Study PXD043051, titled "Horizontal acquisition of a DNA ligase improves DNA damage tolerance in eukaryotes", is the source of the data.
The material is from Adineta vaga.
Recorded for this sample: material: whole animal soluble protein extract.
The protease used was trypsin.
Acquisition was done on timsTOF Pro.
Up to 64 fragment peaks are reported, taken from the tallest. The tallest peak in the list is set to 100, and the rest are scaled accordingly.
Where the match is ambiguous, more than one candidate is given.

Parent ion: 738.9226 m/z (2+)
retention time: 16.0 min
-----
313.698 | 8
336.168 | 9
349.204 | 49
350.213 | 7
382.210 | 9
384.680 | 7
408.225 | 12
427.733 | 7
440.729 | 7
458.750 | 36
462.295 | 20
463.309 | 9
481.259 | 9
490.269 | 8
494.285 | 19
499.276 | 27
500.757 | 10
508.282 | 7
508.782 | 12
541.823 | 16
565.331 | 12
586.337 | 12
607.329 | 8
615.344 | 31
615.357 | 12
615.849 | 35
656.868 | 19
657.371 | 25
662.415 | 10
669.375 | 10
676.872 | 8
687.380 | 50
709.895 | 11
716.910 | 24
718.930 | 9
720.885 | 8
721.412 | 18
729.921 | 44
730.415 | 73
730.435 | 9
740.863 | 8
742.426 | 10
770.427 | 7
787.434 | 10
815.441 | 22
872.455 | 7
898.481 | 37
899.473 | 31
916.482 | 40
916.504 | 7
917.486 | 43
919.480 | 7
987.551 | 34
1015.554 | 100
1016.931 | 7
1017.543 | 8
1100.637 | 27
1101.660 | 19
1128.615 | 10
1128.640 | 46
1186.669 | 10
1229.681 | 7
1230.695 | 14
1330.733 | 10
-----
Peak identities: 349.204 -> y(3) +TTK; 462.295 -> y(4) +I; 662.415 -> y(6) +TV; 586.337 -> b(5); 687.380 -> b(6) +T; 815.441 -> b(7) +Q; 408.225 -> b(7)++; 916.482 -> b(8) +T; 458.750 -> b(8)++; 1015.554 -> b(9) +V; 508.282 -> b(9)++; 1128.640 -> b(10) +I; 1229.681 -> b(11) +T; 615.344 -> b(11)++; 1330.733 -> b(12) +T; 669.375 -> b(6)-H2O; 898.481 -> b(8)-H2O; 899.473 -> b(8)-NH3; 499.276 -> b(9)-H2O++; 656.868 -> b(12)-H2O++; 729.921 -> precursor-H2O++; 730.415 -> precursor-NH3++; 615.849 -> b(11)++ isotope; 657.371 -> b(12)-H2O++ isotope; 917.486 -> b(8) isotope
Leading candidate: RLQSTTQTVITTK - 65% / RIQSTTQTVITTK - 30%
Leucine and isoleucine cannot be told apart here.
Measured neutral mass: 1475.831 Da